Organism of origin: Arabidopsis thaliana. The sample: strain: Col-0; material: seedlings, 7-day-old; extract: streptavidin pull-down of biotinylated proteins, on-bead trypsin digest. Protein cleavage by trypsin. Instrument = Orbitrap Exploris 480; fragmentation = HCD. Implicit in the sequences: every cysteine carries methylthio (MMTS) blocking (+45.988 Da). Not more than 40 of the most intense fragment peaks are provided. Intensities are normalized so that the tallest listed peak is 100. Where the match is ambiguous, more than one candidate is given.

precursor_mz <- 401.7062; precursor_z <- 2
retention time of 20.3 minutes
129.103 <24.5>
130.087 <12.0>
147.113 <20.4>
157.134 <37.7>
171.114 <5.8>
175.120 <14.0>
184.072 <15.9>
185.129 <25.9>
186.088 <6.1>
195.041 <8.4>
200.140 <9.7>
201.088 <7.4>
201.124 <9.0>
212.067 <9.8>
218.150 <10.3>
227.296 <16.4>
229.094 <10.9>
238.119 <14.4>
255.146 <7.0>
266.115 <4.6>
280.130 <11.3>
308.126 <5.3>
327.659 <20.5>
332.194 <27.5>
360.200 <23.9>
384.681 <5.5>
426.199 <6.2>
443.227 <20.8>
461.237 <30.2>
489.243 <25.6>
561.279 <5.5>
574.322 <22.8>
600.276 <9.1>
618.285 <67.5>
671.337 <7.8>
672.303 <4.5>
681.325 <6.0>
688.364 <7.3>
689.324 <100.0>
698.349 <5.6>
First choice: NNLENAK
Certainty: confident
Modifications: none | Chemical formula: C32H55N11O13 | Calculated mass: 801.3981 Da | Precursor mass error: -0.3 ppm | Intensity explained: 33% | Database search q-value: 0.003 | Observed mass: 801.398 Da | Stretches of unproven order: none
Labelled peaks:
ion	m/z
y1-H2O	129.103
y1-NH3	130.087
y1	147.113
y2-H2O	200.140
y2-NH3	201.124
b2-NH3	212.067
y2	218.150
b2	229.094
y3	332.194
y4-H2O	443.227
y4	461.237
y5	574.322
y6-NH3	671.337
y6	688.364